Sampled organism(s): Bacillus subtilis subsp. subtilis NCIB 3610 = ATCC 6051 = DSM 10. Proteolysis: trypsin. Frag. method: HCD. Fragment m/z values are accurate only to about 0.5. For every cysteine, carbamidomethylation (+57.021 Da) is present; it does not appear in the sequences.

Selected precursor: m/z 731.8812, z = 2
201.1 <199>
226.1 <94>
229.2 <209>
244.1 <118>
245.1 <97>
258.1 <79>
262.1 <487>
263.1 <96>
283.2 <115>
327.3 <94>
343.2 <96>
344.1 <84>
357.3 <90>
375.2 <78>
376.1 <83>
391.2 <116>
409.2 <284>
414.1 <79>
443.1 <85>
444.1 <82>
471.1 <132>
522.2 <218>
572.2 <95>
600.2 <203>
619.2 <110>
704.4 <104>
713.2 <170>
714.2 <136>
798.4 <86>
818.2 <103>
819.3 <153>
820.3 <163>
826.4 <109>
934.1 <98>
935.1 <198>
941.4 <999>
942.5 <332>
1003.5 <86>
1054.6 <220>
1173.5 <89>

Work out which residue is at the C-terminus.
K, lysine.

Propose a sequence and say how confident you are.
GREQEIIDIFDK 0.99

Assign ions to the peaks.
mz,ion
244.1,y2-H2O
262.1,y2
343.2,b3
357.3,b6^2+
391.2,y3-H2O
409.2,y3
414.1,b7^2+
443.1,a4
471.1,b4
522.2,y4
572.2,a5
600.2,b5
713.2,b6
798.4,a7
826.4,b7
941.4,b8
942.5,b8 isotope
1054.6,b9

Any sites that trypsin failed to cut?
Cleavage did not occur after R2; the total is 1.